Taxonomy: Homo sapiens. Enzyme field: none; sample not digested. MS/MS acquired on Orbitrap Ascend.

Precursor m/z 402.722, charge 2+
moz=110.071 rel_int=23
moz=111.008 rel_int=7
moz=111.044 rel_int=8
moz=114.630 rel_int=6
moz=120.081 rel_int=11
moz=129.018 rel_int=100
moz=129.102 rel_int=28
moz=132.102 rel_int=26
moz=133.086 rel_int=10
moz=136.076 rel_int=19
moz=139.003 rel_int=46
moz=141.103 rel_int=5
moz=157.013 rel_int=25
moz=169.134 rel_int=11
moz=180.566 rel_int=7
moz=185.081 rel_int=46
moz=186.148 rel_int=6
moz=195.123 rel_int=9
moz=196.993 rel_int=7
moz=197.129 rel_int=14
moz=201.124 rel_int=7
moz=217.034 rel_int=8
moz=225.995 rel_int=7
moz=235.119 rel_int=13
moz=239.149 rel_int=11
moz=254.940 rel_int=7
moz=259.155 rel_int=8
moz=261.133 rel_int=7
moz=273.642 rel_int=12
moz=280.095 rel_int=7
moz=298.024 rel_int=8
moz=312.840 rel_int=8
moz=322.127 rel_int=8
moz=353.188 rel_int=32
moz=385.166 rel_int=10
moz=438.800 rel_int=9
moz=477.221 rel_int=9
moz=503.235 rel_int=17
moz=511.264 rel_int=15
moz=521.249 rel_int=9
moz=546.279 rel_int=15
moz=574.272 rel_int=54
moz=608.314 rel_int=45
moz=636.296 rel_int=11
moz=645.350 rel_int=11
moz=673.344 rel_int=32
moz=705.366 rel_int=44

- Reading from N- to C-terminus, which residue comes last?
  Leucine or isoleucine (L/I).

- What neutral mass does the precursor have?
  First m/z − 1.00728, then × 2: 803.429 Da.

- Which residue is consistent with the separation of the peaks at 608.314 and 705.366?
  It works out to 97.052, which fits proline (P) (residue mass 97.053).

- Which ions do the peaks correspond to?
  {"y(1) +L": 132.102, "y(6)": 511.264, "y(7) +P": 608.314, "y(8) +P": 705.366, "y(8)^2": 353.188, "b(2) +VP": 197.129, "b(8)": 673.344, "a(2)": 169.134, "a(8)": 645.350, "int PHGGGA": 477.221, "int PPHGGG": 503.235, "immonium H": 110.071}

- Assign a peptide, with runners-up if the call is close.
  VPPHGGGAL, 99%

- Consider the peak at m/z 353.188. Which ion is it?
  m/z 353.188 is identified as y(8)^2, representing the last 8 residues (PPHGGGAL), charge 2+.

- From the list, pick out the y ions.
  y1, y6, y7 and y8.